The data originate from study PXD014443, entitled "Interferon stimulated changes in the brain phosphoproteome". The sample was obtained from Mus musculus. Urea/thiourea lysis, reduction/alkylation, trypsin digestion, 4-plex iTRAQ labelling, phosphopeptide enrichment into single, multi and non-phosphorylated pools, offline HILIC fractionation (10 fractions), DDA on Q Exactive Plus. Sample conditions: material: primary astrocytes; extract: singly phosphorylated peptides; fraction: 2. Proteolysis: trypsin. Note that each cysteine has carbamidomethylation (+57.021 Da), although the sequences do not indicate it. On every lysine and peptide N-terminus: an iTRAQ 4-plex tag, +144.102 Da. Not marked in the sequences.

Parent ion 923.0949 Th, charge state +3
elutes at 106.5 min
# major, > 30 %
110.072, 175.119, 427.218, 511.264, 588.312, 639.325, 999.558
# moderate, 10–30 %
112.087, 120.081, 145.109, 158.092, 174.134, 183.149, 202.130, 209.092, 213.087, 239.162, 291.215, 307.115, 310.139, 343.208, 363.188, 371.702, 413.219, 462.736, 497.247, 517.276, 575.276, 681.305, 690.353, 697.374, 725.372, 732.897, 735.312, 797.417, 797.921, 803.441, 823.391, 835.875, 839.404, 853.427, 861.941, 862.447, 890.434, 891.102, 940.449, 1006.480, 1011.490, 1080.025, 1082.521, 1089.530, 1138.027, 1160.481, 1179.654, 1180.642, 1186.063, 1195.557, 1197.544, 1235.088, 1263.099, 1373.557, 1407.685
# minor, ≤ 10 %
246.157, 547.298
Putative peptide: GPPDFSSDEEREPT[Phospho]PVLGSGASVGR 99%
Formula: C111[13C]3H180N32[15N]O45P
Theoretical neutral mass: 2766.2620 Da
Precursor mass error: +0.3 ppm
Share of listed intensity explained: 50%
Protein: Lamina-associated polypeptide 2, isoforms alpha/zeta (Tmpo, Q61033)
Position in protein: 61-85
Stretches of unproven order: P2-D4, F5-R11, P13-T14, P15-V16, G18-G24
Peak assignments:
| m/z | ion |
|---|---|
| 112.087 | immonium R-NH3 |
| 120.081 | immonium F |
| 145.109 | cleaved tag |
| 158.092 | y1-NH3 |
| 174.134 | a1 |
| 175.119 | y1 |
| 202.130 | b1 |
| 213.087 | internal-PD |
| 310.139 | internal-PPD |
| 511.264 | b4 |
| 639.325 | y13++ |
| 681.305 | b11++ |
| 690.353 | y8 |
| 732.897 | y15-H3PO4++ |
| 797.417 | y16-H3PO4++ |
| 797.921 | y16-H3PO4++ M+1 |
| 803.441 | y9 |
| 835.875 | b14-H3PO4++ |
| 861.941 | y17-H3PO4++ |
| 862.447 | y17-H3PO4++ M+1 |
| 890.434 | p-H3PO4+++ |
| 999.558 | y11 |
| 1006.480 | y20-H3PO4++ |
| 1080.025 | y21-H3PO4++ |
| 1179.654 | y13-H3PO4 |
| 1186.063 | y23-H3PO4++ |